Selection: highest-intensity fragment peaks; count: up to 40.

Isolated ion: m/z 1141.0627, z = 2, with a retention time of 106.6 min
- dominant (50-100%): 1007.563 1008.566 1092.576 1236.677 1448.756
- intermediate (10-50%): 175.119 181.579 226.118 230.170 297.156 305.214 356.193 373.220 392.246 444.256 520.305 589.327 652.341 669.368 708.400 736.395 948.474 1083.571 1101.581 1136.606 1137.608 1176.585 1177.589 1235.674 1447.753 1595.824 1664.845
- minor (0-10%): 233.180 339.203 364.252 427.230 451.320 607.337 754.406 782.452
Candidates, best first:
1) (tmtpro)-SQS(ph)FPDVEPQLPQAPTR | near certain, 99%
Modifications: a TMTpro tag on the N-terminus and phosphorylation on S3
Precursor mass error: -0.2 ppm
Explained intensity: 62%
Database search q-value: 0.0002
From protein: Tensin-1 (Tns1, E9Q0S6)
Species: Mus musculus
Order taken from the database: S3-F4, P5-D6, P9-Q10, P12-Q13, P15-T16
Explained peaks: 175.119 = y1, 226.118 = PQ internal, 297.156 = PQA internal, 305.214 = cleaved tag, 339.203 = PQL internal, 356.193 = y3-NH3, 364.252 = a1, 373.220 = y3, 392.246 = b1, 427.230 = y4-NH3, 444.256 = y4, 520.305 = b2, 589.327 = b3-H3PO4, 652.341 = y6-NH3, 669.368 = y6, 736.395 = b4-H3PO4, 782.452 = y7, 948.474 = b6-H3PO4, 1007.563 = y9, 1008.566 = y9 M+1, 1136.606 = y10, 1137.608 = y10 M+1, 1176.585 = b8-H3PO4, 1177.589 = b8-H3PO4 M+1, 1235.674 = y11, 1447.753 = y13

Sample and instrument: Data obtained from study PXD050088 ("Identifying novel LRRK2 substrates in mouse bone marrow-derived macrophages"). Origin (species): Mus musculus. Sample details: material: bone marrow-derived macrophages. Digestion: trypsin. Acquired on Orbitrap Eclipse with HCD.